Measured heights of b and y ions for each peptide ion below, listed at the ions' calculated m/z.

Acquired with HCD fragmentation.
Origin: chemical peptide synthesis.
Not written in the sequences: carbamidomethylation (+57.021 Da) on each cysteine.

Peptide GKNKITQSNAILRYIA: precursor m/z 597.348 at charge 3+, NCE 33
    186.124/21 (b2+)
    203.139/5 (y2+)
    300.167/7 (b3+)
    385.730/4 (b7++)
    428.262/10 (b4+)
    429.246/6 (b8++)
    486.267/12 (b9++)
    521.786/13 (b10++)
    522.303/22 (y4+)
    541.346/10 (b5+)
    578.328/4 (b11++)
    635.388/100 (y5+)
    642.393/6 (b6+)
    712.920/9 (b13++)
    745.938/4 (y13++)
    748.472/65 (y6+)
    770.452/6 (b7+)
    794.452/18 (b14++)
    802.960/11 (y14++)
    819.509/48 (y7+)
    857.484/6 (b8+)
    933.552/28 (y8+)
    971.527/2 (b9+)
    1020.584/19 (y9+)
    1042.564/6 (b10+)
    1148.642/2 (y10+)
    1249.690/5 (y11+)

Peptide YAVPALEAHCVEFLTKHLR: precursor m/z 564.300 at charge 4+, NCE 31
    175.119/5 (y1+)
    213.135/2 (y3++)
    235.108/78 (b2+)
    277.182/1 (y4++)
    288.203/3 (y2+)
    327.706/4 (y5++)
    334.176/6 (b3+)
    384.248/3 (y6++)
    425.262/12 (y3+)
    457.782/7 (y7++)
    476.748/1 (b9++)
    480.591/2 (y11+++)
    522.303/2 (y8++)
    547.284/2 (y13+++)
    553.357/7 (y4+)
    571.838/3 (y9++)
    584.979/11 (y14+++)
    608.658/11 (y15+++)
    641.009/100 (y16+++)
    651.853/9 (y10++)
    654.405/15 (y5+)
    674.031/6 (y17+++)
    720.382/14 (y11++)
    755.901/12 (y12++)
    767.489/7 (y6+)
    820.422/13 (y13++)
    876.964/21 (y14++)
    912.483/19 (y15++)
    914.557/6 (y7+)
    952.489/1 (b9+)
    961.009/7 (y16++)
    1043.600/7 (y8+)
    1142.668/3 (y9+)
    1302.699/3 (y10+)
    1439.758/1 (y11+)

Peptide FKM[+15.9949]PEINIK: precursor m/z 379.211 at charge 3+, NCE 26
    147.113/32 (y1+)
    212.107/6 (b3++)
    244.166/5 (y4++)
    260.197/23 (y2+)
    260.633/1 (b4++)
    276.171/26 (b2+)
    325.154/24 (b5++)
    357.213/30 (y6++)
    374.240/44 (y3+)
    423.206/17 (b3+)
    430.731/6 (y7++)
    438.718/3 (b7++)
    487.324/85 (y4+)
    494.778/100 (y8++)
    520.259/3 (b4+)
    616.366/13 (y5+)
    649.301/15 (b5+)
    713.419/54 (y6+)
    762.385/3 (b6+)
    860.455/7 (y7+)
    876.428/4 (b7+)

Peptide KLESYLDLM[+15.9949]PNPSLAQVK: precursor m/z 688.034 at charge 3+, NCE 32
    147.113/6 (y1+)
    242.186/2 (b2+)
    246.181/5 (y2+)
    367.708/1 (b6++)
    371.229/7 (b3+)
    371.727/15 (y7++)
    374.240/6 (y3+)
    425.221/4 (b7++)
    428.748/2 (y8++)
    445.277/13 (y4+)
    458.261/2 (b4+)
    477.274/15 (y9++)
    481.763/3 (b8++)
    550.792/3 (y10++)
    555.281/3 (b9++)
    558.361/8 (y5+)
    621.324/10 (b5+)
    645.393/9 (y6+)
    709.355/3 (b12++)
    734.408/11 (b6+)
    742.446/100 (y7+)
    844.932/1 (b15++)
    849.435/58 (b7+)
    856.489/8 (y8+)
    953.541/62 (y9+)
    958.495/1 (b17++)
    962.519/40 (b8+)
    1100.577/2 (y10+)
    1109.555/18 (b9+)
    1320.650/1 (b11+)

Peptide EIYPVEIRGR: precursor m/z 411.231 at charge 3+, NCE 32
    175.119/1 (y1+)
    232.140/1 (y2+)
    243.134/2 (b2+)
    251.166/8 (y4++)
    315.688/5 (y5++)
    365.222/15 (y6++)
    388.242/1 (y3+)
    413.748/100 (y7++)
    495.280/36 (y8++)
    501.326/2 (y4+)
    551.822/1 (y9++)
    630.368/3 (y5+)
    729.437/2 (y6+)
    826.489/1 (y7+)

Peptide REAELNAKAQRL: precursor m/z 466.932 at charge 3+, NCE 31
    132.102/2 (y1+)
    243.619/2 (b4++)
    286.151/4 (b2+)
    288.203/4 (y2+)
    308.200/15 (y5++)
    343.719/31 (y6++)
    357.182/14 (b6++)
    357.188/14 (b3+)
    392.701/2 (b7++)
    400.741/7 (y7++)
    416.262/19 (y3+)
    457.283/6 (y8++)
    486.231/83 (b4+)
    487.299/100 (y4+)
    492.267/7 (b9++)
    521.804/4 (y9++)
    557.322/3 (y10++)
    599.315/44 (b5+)
    615.394/45 (y5+)
    686.431/25 (y6+)
    713.358/44 (b6+)
    784.395/22 (b7+)
    800.474/13 (y7+)
    913.558/2 (y8+)

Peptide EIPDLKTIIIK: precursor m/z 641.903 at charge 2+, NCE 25
    147.113/3 (y1+)
    243.134/6 (b2+)
    260.197/2 (y2+)
    340.187/1 (b3+)
    373.281/1 (y3+)
    414.799/2 (y7++)
    455.214/1 (b4+)
    472.313/1 (y8++)
    520.839/100 (y9++)
    568.298/1 (b5+)
    577.381/4 (y10++)
    587.413/1 (y5+)
    715.508/2 (y6+)
    828.592/3 (y7+)
    910.524/1 (b8+)
    943.619/1 (y8+)
    1023.608/1 (b9+)
    1040.671/19 (y9+)
    1136.693/1 (b10+)

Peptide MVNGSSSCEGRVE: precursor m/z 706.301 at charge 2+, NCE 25
    148.060/6 (y1+)
    231.116/57 (b2+)
    247.129/9 (y2+)
    345.159/24 (b3+)
    402.181/9 (b4+)
    403.230/5 (y3+)
    460.251/22 (y4+)
    489.213/6 (b5+)
    505.714/4 (y9++)
    534.225/4 (y10++)
    576.245/3 (b6+)
    583.240/11 (b11++)
    589.294/13 (y5+)
    591.246/47 (y11++)
    632.774/11 (b12++)
    640.780/11 (y12++)
    749.325/27 (y6+)
    823.307/2 (b8+)
    836.357/38 (y7+)
    923.389/58 (y8+)
    1010.421/32 (y9+)
    1067.442/59 (y10+)
    1165.472/14 (b11+)
    1181.485/100 (y11+)
    1264.541/3 (b12+)
    1280.554/7 (y12+)

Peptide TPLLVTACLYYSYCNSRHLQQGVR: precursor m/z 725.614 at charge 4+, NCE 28
    175.119/4 (y1+)
    199.108/11 (b2+)
    312.192/15 (b3+)
    425.276/10 (b4+)
    506.585/3 (y12+++)
    524.344/9 (b5+)
    587.326/4 (y5+)
    589.950/7 (y14+++)
    597.826/5 (y10++)
    644.304/9 (y15+++)
    677.841/14 (y11++)
    735.342/5 (y17+++)
    759.021/5 (y18+++)
    759.373/33 (y12++)
    792.704/11 (y19+++)
    802.889/82 (y13++)
    825.727/11 (y20+++)
    856.460/11 (b8+)
    863.421/6 (y21+++)
    884.421/100 (y14++)
    933.467/3 (y23+++)
    965.952/56 (y15++)
    969.544/14 (b9+)
    1022.495/21 (y16++)
    1102.510/13 (y17++)
    1132.607/4 (b10+)
    1138.028/7 (y18++)
    1188.552/11 (y19++)
    1238.086/4 (y20++)